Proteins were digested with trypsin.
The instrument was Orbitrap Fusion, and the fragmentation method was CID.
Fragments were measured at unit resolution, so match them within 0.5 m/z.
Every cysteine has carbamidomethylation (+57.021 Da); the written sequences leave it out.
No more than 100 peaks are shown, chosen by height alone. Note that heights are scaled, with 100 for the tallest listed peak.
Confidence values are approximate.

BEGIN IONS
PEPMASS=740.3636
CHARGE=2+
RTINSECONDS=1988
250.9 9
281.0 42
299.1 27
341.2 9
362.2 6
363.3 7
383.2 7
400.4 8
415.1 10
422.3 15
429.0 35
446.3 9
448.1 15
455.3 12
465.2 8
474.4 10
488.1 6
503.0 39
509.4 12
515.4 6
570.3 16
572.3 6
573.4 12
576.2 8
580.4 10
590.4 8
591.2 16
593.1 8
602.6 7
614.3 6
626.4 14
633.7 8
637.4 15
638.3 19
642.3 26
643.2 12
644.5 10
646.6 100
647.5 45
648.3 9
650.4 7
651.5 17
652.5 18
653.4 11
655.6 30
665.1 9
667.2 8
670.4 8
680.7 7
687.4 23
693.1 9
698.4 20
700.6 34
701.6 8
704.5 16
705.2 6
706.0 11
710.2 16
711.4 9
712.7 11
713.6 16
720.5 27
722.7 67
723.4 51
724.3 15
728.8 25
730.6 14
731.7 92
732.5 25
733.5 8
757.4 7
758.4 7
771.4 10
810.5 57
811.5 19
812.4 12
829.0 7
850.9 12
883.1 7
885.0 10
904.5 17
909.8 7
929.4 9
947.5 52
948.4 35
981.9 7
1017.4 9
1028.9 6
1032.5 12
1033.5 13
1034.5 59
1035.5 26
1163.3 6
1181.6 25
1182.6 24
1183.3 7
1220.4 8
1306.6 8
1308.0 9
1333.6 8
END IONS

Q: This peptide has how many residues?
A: Peptide length = 13 residues.

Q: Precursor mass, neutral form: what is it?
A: Using (m/z − 1.00728) × 2, the mass is 1478.713 Da.

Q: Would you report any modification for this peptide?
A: No, nothing to report.

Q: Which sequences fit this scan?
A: AVQFSHSFQSGER (secure)

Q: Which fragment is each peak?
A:
* 299.1 = b3
* 362.2 = y6 2+
* 446.3 = b4
* 465.2 = y8-H2O 2+
* 474.4 = y8 2+
* 515.4 = b5-H2O
* 576.2 = y5
* 655.6 = y11 2+
* 670.4 = b6
* 723.4 = y6
* 724.3 = y6 iso1
* 731.7 = parent-H2O 2+
* 757.4 = b7
* 810.5 = y7
* 811.5 = y7 iso1
* 904.5 = b8
* 929.4 = y8-H2O
* 947.5 = y8
* 948.4 = y8 iso1
* 1017.4 = y9-NH3
* 1032.5 = b9
* 1034.5 = y9
* 1035.5 = y9 iso1
* 1181.6 = y10

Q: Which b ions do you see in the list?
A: b3, b4, b6, b7, b8 and b9.

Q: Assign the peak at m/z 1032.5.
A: The peak at m/z 1032.5 is assigned to b9, which represents the first 9 residues (AVQFSHSFQ), charge 1+.